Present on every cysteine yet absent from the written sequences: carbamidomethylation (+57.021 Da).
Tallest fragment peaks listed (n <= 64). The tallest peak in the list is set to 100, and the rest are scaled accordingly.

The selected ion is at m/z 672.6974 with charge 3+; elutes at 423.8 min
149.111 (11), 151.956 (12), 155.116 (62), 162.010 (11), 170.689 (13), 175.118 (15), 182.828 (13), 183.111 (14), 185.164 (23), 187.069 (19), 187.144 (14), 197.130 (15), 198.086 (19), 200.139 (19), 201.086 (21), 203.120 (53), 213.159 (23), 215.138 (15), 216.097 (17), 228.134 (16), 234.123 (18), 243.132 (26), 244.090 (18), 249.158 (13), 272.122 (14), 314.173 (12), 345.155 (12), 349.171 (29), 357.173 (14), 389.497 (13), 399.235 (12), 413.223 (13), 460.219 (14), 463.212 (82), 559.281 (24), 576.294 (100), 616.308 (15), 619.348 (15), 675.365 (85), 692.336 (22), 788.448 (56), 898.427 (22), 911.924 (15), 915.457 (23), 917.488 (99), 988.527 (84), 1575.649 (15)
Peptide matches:
#1 VMNTLIENIAELVINSDK | near certain, 99%
PTMs: none | Chemical formula: C87H150N22O30S | Calculated mass: 2015.0609 Da | Error: +4.7 ppm | Explained intensity: 70% | Cleavages seen: 9 of 17 | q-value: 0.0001 | Source protein: B3/B4 tRNA-binding domain-containing protein (TRIADDRAFT_54414, B3RRY9) | Observed mass: 2015.070 Da
Assignments: y3+ (349.171), y4+ (463.212), y5+ (576.294), y6+ (675.365), y7+ (788.448), y8+ (917.488), y9+ (988.527), b3+ (345.155), b8+ (915.457), b8-NH3+ (898.427), a2+ (203.120), int. LV-CO (185.164), int. TL-CO (187.144), int. NT-H2O (198.086), int. NI-CO (200.139), int. AE (201.086), int. LV (213.159), int. TL (215.138), int. NT (216.097), int. NI (228.134), int. IE (243.132), int. EN (244.090), int. IEN (357.173), int. MNTL (460.219)

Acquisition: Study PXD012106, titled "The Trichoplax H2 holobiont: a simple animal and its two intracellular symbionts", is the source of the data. organism=Trichoplax sp. H2. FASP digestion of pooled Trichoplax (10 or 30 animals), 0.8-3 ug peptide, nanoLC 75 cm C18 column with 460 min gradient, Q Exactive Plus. Sample details: material: whole animals. Enzymatic digestion was performed using trypsin. The technique used to fragment the peptides was HCD.